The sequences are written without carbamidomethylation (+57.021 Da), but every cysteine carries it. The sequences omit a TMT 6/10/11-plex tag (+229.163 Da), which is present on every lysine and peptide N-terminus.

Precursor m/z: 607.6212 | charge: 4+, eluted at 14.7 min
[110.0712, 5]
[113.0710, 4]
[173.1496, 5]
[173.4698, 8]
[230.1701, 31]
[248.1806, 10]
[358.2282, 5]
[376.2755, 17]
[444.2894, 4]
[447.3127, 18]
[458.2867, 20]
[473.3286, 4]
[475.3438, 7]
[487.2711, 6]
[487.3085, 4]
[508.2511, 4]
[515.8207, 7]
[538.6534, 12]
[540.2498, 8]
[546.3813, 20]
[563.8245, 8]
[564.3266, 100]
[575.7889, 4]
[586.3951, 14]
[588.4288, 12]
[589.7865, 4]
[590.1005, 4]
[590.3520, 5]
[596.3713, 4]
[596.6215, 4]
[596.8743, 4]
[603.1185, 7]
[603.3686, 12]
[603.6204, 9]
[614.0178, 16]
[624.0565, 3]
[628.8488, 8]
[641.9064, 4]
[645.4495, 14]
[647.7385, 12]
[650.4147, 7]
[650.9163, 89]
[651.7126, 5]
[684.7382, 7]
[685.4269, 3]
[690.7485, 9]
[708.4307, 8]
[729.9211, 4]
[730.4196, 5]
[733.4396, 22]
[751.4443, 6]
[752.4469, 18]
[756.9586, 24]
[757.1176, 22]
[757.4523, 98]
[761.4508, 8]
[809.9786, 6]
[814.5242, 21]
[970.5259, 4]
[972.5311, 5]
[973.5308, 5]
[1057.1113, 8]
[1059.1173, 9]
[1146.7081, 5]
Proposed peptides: {"QEAKPN[Deamidated]EKPELVK": "99%"}
Molecular formula: C98[13C]16H191N21[15N]4O31
Monoisotopic mass: 2426.4556 Da
Precursor error: +0.0 ppm
Intensity explained: 55%
Bond coverage: 11 of 12
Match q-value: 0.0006
Protein: 40S ribosomal protein s15-like protein (CTHT_0009120, G0S084)
Position in protein: 73-85
Species: Chaetomium thermophilum
Neutral mass: 2426.456 Da
Order not fixed by the main ion series: P9-E10
Fragment annotation:
[110.0712, 5] <?>
[113.0710, 4] <?>
[173.1496, 5] <?>
[173.4698, 8] <?>
[230.1701, 31] <intact tag>
[248.1806, 10] <?>
[358.2282, 5] <b1>
[376.2755, 17] <y1>
[444.2894, 4] <?>
[447.3127, 18] <?>
[458.2867, 20] <b4^2+>
[473.3286, 4] <?>
[475.3438, 7] <y2>
[487.2711, 6] <b2>
[487.3085, 4] <internal EK>
[508.2511, 4] <?>
[515.8207, 7] <?>
[538.6534, 12] <b8^3+>
[540.2498, 8] <?>
[546.3813, 20] <?>
[563.8245, 8] <?>
[564.3266, 100] <b6^2+>
[575.7889, 4] <?>
[586.3951, 14] <y6^2+>
[588.4288, 12] <y3>
[589.7865, 4] <?>
[590.1005, 4] <?>
[590.3520, 5] <?>
[596.3713, 4] <?>
[596.6215, 4] <?>
[596.8743, 4] <?>
[603.1185, 7] <prec-18^4+>
[603.3686, 12] <prec-17^4+>
[603.6204, 9] <prec-17^4+ 13C>
[614.0178, 16] <b10^3+>
[624.0565, 3] <y10^3+>
[628.8488, 8] <b7^2+>
[641.9064, 4] <y7-18^2+>
[645.4495, 14] <?>
[647.7385, 12] <y11^3+>
[650.4147, 7] <?>
[650.9163, 89] <y7^2+>
[651.7126, 5] <b11^3+>
[684.7382, 7] <b12^3+>
[685.4269, 3] <?>
[690.7485, 9] <y12^3+>
[708.4307, 8] <y8^2+>
[729.9211, 4] <?>
[730.4196, 5] <?>
[733.4396, 22] <?>
[751.4443, 6] <?>
[752.4469, 18] <?>
[756.9586, 24] <y9^2+>
[757.1176, 22] <?>
[757.4523, 98] <?>
[761.4508, 8] <?>
[809.9786, 6] <?>
[814.5242, 21] <y5>
[970.5259, 4] <?>
[972.5311, 5] <?>
[973.5308, 5] <?>
[1057.1113, 8] <?>
[1059.1173, 9] <?>
[1146.7081, 5] <?>

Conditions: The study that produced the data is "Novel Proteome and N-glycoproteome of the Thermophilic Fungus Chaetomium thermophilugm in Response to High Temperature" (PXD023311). Species sampled: Thermochaetoides thermophila. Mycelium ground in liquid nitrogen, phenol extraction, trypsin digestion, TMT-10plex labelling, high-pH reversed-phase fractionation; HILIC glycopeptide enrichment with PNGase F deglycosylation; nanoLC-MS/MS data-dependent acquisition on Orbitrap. Sample conditions: strain: CGMCC 3.17990; material: mycelium; medium: CCM medium; time: 3 days growth; temperature: 30, 50 and 55 °C mixed in one TMT set; fraction: 15. The proteins had been digested by trypsin. Run on Q Exactive Plus, fragmented with HCD.